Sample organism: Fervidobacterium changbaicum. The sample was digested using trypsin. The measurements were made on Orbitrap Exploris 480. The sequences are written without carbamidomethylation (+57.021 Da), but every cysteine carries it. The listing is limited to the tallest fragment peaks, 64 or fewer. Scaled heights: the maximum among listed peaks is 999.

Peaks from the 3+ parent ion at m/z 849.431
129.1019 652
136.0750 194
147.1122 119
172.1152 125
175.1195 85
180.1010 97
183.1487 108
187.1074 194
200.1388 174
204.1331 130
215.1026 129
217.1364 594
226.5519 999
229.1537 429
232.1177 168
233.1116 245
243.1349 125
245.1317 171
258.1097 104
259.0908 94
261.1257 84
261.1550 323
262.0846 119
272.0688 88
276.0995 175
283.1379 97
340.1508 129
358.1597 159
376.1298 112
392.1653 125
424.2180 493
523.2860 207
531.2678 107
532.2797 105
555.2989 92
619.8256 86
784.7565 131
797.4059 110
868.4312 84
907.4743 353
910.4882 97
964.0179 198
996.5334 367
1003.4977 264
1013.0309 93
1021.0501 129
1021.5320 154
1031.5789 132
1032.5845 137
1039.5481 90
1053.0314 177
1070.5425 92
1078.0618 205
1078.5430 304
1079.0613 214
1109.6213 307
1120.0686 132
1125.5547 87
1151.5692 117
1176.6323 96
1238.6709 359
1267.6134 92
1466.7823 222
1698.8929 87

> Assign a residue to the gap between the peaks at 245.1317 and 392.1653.
The two peaks differ by 147.0336; this matches methionine (M) with oxidation, residue mass 147.0354.

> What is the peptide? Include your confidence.
MLM(ox)NNLDPEVARDPANLIVYGGK - high; or M(ox)LMNNLDPEVARDPANLIVYGGK - very low
The site of the modification is ambiguous.

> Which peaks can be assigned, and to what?
y1 (147.1122), y2 (204.1331), y3 (261.1550), y4 (424.2180), y5 (523.2860), y10 (1031.5789), y16 (1698.8929), y17 2+ (907.4743), y18 2+ (964.0179), y19 2+ (1021.0501), y20 2+ (1078.0618), y21 2+ (1151.5692), b2 (245.1317), b3 (392.1653), y1-H2O (129.1019), y2-NH3 (187.1074), b18-H2O 2+ (1003.4977), b19-H2O 2+ (1053.0314), a2 (217.1364), internal PAN (283.1379), internal M(ox)NN (376.1298), Imm-Y (136.0750), y10 M+1 (1032.5845)